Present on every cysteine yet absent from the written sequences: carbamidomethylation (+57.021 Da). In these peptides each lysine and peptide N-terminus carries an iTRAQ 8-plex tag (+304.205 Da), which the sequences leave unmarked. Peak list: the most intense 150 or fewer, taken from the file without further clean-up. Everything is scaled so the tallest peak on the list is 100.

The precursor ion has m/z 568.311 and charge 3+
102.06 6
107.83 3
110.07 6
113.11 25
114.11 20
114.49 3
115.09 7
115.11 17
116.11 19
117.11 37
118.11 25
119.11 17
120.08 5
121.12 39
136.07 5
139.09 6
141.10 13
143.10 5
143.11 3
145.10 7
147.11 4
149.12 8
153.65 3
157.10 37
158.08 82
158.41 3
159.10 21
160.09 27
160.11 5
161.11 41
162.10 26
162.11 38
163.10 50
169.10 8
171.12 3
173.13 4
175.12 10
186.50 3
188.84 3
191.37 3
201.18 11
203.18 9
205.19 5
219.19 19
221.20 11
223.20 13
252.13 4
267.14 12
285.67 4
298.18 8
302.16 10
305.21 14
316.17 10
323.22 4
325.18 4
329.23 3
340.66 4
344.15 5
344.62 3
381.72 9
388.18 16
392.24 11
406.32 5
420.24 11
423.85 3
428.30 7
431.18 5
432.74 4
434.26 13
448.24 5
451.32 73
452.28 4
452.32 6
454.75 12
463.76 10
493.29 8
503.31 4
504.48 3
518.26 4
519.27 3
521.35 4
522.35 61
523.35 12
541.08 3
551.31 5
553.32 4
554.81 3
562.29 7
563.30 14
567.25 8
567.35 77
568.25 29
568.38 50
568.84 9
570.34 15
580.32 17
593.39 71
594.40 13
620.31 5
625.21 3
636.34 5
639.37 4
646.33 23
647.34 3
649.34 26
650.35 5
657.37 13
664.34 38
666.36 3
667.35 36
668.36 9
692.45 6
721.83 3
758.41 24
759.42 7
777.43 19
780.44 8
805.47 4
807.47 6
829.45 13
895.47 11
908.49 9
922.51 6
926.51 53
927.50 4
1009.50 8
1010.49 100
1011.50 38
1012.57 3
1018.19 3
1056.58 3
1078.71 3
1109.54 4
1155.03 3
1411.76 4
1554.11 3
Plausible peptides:
* EETIPATSPQAVR | 0.99
Elemental formula: C66[13C]7H123N20[15N]O25
Calculated monoisotopic mass: 1701.9204 Da
Intensity explained: 26%
Backbone bonds with an ion: 9 of 12
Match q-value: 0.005
Species: Phaeodactylum tricornutum
Precursor neutral mass: 1701.911 Da
Order not shown by the fragments: P9-V12
Fragment assignments: imm(E) 102.06 | tag reporter 113.11 | tag reporter 114.11 | tag reporter 115.11 | tag reporter 116.11 | tag reporter 117.11 | tag reporter 118.11 | tag reporter 119.11 | tag reporter 121.12 | y1 175.12 | y5 2+ 285.67 | b1 434.26 | y9-H2O 2+ 454.75 | y9 2+ 463.76 | b2 563.30 | y5 570.34 | a3 636.34 | b3-H2O 646.33 | y6 657.37 | b3 664.34 | y7 758.41 | y7 13C 759.42 | b4 777.43 | y8 829.45 | y9-H2O 908.49 | y9 926.51 | y9 13C 927.50 | b11-H2O 1411.76

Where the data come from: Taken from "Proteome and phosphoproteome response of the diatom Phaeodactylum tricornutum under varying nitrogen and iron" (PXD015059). The sample is from Phaeodactylum tricornutum. Sample conditions: material: cells. Proteins were cut into peptides with trypsin. Analysis was carried out on LTQ Orbitrap Velos.